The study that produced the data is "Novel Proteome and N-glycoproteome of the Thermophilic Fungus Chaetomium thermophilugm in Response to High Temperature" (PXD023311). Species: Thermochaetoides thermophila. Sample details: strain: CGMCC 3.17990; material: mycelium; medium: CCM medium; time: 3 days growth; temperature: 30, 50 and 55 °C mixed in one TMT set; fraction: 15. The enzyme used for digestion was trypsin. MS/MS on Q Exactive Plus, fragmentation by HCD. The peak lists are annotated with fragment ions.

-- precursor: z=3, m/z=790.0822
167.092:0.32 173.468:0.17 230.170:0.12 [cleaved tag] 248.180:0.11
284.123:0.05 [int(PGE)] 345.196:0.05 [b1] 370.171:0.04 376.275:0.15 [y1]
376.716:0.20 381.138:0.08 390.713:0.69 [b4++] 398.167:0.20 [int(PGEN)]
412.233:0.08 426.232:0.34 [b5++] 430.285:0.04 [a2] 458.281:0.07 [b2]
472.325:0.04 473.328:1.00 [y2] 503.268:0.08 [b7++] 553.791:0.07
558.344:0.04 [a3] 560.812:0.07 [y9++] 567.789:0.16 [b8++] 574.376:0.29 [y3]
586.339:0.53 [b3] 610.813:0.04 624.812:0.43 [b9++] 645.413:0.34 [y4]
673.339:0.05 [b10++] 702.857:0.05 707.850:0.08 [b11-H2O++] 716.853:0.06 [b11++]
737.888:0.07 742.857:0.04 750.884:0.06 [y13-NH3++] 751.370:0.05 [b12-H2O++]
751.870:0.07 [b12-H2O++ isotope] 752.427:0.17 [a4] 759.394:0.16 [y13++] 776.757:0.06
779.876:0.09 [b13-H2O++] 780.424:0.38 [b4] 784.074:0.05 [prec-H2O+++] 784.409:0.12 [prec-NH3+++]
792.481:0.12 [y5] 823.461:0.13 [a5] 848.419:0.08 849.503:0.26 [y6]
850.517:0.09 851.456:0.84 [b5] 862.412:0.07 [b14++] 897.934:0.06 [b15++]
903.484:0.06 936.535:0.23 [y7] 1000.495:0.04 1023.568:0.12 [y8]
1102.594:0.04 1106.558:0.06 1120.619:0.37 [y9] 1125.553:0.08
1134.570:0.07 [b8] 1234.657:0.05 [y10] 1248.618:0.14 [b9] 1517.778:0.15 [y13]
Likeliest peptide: [TMT6plex]-DIQH[Carbamidomethyl]APGENPSSGFATPK[TMT6plex] [0.90]
Modifications: a TMT 6/10/11-plex tag on the N-terminus, carbamidomethylation on H4 and a TMT 6/10/11-plex tag on K18 | Calculated monoisotopic mass: 2367.2225 Da | Precursor mass error: +1.0 ppm | Intensity explained: 83% | Backbone bonds with an ion: 16 of 17 | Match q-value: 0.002 | Stretches of unproven order: P6-G7